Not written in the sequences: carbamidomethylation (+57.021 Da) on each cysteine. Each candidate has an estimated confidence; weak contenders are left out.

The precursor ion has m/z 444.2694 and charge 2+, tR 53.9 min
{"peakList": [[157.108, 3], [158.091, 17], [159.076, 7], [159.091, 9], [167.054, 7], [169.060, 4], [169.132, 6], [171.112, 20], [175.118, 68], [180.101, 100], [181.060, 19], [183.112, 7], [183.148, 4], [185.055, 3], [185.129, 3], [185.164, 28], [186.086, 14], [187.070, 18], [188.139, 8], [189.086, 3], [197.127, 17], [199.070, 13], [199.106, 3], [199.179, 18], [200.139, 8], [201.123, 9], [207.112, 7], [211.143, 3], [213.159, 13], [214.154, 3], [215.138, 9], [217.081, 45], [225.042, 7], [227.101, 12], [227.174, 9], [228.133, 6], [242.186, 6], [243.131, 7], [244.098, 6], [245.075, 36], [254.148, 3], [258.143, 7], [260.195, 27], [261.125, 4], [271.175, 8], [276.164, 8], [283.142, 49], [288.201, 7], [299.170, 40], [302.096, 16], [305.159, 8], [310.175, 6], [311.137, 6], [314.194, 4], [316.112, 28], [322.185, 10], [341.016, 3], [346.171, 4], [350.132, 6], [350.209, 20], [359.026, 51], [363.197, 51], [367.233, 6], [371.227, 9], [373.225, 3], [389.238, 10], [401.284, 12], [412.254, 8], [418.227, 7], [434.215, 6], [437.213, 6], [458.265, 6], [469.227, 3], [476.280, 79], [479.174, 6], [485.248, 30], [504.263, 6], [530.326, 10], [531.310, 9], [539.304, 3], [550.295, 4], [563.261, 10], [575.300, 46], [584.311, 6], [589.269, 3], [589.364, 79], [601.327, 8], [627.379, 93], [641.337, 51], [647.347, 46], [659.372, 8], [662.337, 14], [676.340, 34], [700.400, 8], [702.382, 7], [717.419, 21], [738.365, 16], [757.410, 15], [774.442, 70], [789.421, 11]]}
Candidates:
#1 LGQLLSTR - 99%
Modifications: none
Elemental formula: C38H70N12O12
Calculated mass: 886.5236 Da
Intensity explained: 30%
Backbone bonds with an ion: 7 of 7
Measured neutral mass: 886.524 Da
Identified fragments: y1-H2O = 157.108 | y1-NH3 = 158.091 | b2 = 171.112 | y1 = 175.118 | a3 = 271.175 | y2 = 276.164 | b3 = 299.170 | y3-NH3 = 346.171 | y6-H2O++ = 350.209 | y3 = 363.197 | b4 = 412.254 | y4-H2O = 458.265 | y4 = 476.280 | y5 = 589.364 | y6-NH3 = 700.400 | y6 = 717.419 | y7-NH3 = 757.410 | y7 = 774.442

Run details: The peptides result from digestion with trypsin. Instrument of acquisition: Q Exactive.